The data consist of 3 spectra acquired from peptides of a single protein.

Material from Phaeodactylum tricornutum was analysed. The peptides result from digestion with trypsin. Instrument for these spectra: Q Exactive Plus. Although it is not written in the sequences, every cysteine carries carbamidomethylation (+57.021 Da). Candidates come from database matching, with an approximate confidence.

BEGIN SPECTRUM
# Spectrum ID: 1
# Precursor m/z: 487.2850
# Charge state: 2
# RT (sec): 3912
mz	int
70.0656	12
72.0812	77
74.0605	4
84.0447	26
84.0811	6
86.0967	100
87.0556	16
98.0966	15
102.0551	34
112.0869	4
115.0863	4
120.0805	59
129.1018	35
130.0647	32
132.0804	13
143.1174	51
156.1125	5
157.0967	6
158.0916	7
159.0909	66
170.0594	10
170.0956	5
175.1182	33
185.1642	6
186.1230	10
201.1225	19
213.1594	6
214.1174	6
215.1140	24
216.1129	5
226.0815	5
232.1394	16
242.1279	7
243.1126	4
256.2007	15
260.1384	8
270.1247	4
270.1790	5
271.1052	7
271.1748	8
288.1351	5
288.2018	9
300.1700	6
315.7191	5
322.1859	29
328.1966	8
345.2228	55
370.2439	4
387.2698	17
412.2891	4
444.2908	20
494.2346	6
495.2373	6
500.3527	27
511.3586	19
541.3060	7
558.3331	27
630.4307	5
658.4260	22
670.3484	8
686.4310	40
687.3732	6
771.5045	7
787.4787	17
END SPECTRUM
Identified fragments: 175.12 [y1 +R]; 288.20 [y2 +L]; 387.27 [y3 +V]; 500.35 [y4 +I]; 686.43 [y5 +W]; 787.48 [y6 +T]; 288.14 [b2 +WT]; 158.09 [y1-NH3]; 271.17 [y2-NH3]; 370.24 [y3-NH3]; 270.12 [b2-H2O]; 260.14 [a2]; 72.08 [imm V]; 74.06 [imm T]; 86.10 [imm L/I]; 112.09 [imm R-NH3]; 159.09 [imm W]
Ranking:
1. WTWIVLR [0.99]

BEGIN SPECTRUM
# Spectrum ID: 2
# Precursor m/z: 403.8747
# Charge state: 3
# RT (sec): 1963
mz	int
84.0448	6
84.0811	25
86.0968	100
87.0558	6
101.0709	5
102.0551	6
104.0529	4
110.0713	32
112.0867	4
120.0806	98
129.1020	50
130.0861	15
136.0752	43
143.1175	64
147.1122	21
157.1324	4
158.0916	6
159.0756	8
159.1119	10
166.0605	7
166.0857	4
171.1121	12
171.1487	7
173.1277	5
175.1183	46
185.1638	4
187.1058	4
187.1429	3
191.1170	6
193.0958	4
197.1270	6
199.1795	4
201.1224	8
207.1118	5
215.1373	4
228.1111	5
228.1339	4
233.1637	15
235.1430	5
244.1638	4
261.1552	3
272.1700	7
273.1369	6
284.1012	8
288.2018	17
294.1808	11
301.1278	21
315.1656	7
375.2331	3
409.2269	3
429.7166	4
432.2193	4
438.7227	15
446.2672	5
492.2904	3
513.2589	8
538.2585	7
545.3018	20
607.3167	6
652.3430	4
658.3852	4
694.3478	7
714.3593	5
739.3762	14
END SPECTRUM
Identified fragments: 147.11 [y1 +K]; 294.18 [y2 +F]; 652.34 [y5 +LNM]; 739.38 [y6 +S]; 438.72 [y7^2 +H]; 171.11 [b2 +AV]; 129.10 [y1-H2O]; 130.09 [y1-NH3]; 429.72 [y7-H2O^2]; 143.12 [a2]; 173.13 [int SL-CO]; 201.12 [int SL]; 228.13 [int LN]; 301.13 [int YH]; 315.17 [int SLN]; 84.08 [imm K-NH3]; 86.10 [imm L/I]; 87.06 [imm N]; 104.05 [imm M]; 110.07 [imm H]; 120.08 [imm F]; 136.08 [imm Y]
Ranking:
1. AVYHSLNMFK [0.99]

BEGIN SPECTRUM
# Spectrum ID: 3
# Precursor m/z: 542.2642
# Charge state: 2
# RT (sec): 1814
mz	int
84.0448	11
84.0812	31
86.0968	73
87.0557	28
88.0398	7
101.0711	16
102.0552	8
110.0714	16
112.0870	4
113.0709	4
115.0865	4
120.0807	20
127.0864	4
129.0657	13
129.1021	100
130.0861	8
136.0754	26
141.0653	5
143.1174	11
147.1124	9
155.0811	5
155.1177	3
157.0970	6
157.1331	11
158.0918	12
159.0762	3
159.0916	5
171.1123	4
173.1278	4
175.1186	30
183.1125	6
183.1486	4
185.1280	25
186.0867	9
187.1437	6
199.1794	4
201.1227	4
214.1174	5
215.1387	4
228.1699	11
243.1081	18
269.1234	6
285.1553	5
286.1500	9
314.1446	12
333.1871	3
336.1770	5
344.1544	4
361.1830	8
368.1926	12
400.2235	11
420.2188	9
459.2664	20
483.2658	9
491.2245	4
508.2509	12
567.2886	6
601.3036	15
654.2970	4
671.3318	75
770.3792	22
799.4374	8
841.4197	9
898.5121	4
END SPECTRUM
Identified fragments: 175.12 [y1 +R]; 361.18 [y3 +GE]; 508.25 [y4 +F]; 770.38 [y6 +VY]; 841.42 [y7 +A]; 129.07 [b2 +GA]; 243.11 [b3 +N]; 314.14 [b4 +A]; 158.09 [y1-NH3]; 286.15 [y2-H2O]; 344.15 [y3-NH3]; 491.22 [y4-NH3]; 101.07 [a2]; 285.16 [int NAV]; 84.04 [imm E-H2O]; 87.06 [imm N]; 102.06 [imm E]; 112.09 [imm R-NH3]; 120.08 [imm F]; 136.08 [imm Y]
Ranking:
1. GANAVYFGER [0.99]

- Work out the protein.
  V-type proton ATPase subunit a (PHATRDRAFT_28794, B7G3I2).

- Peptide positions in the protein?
  WTWIVLR (296-302), AVYHSLNMFK (305-314), GANAVYFGER (552-561).

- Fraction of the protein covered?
  Sequence coverage: 27/818 residues, 3%.